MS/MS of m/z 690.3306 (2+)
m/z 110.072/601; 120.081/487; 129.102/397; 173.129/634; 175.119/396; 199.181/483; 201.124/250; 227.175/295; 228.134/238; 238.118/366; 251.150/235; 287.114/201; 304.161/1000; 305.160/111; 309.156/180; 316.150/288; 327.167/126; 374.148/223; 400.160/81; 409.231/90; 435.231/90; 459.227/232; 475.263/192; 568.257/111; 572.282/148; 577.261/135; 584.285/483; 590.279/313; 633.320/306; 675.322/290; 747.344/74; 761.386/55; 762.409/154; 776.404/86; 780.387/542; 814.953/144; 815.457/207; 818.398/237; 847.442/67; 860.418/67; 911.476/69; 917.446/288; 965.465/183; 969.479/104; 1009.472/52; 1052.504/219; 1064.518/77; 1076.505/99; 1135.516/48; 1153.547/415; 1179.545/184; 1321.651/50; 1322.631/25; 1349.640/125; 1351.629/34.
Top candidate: TVDFHFLTDER
Confidence in the match: 99%
Modified residues: none; Chemical formula: C62H90N16O20; Mass error: -3.7 ppm; Explained intensity: 47%; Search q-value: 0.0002; Taxon: Mus musculus; Residues the ladder does not order: T1-V2, L7-D9
Fragment assignments: 110.072 H immonium | 120.081 F immonium | 173.129 a2 | 175.119 y1 | 201.124 b2 | 304.161 y2 | 316.150 b3 | 400.160 int(DFH) | 459.227 y7²⁺ | 590.279 y9²⁺ | 633.320 y5 | 747.344 b6 | 780.387 y6 | 917.446 y7 | 1064.518 y8 | 1076.505 b9 | 1179.545 y9
Apparently also in the isolation window: LHMAQHYQSGPVPGTAINGTLPLSHM (4+, m/z 690.10): 251.150 b2 | 374.148 y3 | 584.285 y5 | 969.479 y9 | 1009.472 b8 | 1349.640 b12

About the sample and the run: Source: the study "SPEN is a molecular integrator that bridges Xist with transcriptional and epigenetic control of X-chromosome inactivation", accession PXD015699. Derived from Mus musculus. Conditions of this sample: material: nuclear extract; extract: GFP-trap immunoprecipitate. Enzyme used for proteolysis: trypsin. The instrument in this experiment was Q Exactive HF-X; ions were fragmented by HCD.